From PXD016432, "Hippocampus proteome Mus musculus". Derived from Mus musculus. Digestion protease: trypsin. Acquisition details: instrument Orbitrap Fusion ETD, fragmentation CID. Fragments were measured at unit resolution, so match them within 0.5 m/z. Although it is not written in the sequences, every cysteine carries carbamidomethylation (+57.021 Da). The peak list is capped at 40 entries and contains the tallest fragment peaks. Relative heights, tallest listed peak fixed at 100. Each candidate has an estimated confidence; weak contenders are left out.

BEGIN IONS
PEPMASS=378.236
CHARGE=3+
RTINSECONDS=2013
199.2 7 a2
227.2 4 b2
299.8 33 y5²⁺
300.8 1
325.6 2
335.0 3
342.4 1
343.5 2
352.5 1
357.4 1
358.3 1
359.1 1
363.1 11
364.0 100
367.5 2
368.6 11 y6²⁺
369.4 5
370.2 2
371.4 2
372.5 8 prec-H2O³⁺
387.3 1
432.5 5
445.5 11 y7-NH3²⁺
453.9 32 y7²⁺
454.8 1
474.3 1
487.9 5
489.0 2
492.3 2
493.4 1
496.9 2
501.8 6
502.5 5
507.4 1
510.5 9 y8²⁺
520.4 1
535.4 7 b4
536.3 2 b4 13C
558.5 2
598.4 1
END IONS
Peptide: LLK[Carbamyl]HPNIVR [60%] / [Carbamyl]-LLKHPNIVR [30%]
Same sequence; the site is what is uncertain.
Measured neutral mass: 1131.686 Da